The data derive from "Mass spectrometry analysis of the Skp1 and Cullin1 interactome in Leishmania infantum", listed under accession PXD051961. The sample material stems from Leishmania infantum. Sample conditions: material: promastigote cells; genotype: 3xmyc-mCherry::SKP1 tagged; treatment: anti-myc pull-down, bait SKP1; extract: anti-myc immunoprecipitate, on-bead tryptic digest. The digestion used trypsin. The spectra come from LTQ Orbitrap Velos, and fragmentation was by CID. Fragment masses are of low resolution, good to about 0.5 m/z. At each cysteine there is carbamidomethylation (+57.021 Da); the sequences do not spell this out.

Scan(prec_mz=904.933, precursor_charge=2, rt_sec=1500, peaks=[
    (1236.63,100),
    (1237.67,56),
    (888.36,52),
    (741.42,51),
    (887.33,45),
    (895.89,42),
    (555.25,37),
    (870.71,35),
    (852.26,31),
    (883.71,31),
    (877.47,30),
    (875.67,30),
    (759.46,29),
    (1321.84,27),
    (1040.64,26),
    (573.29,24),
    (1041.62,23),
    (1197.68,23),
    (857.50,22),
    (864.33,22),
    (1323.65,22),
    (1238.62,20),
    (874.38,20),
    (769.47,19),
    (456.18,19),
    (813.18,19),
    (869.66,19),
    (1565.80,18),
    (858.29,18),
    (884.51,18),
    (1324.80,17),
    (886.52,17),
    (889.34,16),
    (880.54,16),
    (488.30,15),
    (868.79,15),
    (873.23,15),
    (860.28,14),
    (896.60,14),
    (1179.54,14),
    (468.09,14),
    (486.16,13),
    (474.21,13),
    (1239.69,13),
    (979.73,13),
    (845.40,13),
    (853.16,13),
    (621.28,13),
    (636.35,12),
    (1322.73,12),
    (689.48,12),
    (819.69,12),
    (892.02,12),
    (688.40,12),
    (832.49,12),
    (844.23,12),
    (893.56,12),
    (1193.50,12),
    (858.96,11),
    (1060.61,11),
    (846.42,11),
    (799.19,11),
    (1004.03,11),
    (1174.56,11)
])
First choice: DVAEASPVYGANFPM[Oxidation]PK (secure)
Chemical formula: C81H121N19O26S | Explained intensity: 32% | Bonds covered: 8 of 16 | Protein: 40S ribosomal protein S26 (LINF_280010400, A0A6L0XV92)
Marked peaks:
y4: 488.30
y8: 877.47
y9 +Y: 1040.64
y11 +PV: 1236.63
y12 +S: 1323.65
b5: 486.16
b6 +S: 573.29
b8 +PV: 769.47
b11 +YGA: 1060.61
b12 +N: 1174.56
b15 +FPM[Oxidation]: 1565.80
b6-H2O: 555.25
prec-H2O 2+: 895.89
y11 iso1: 1237.67
y12 iso1: 1324.80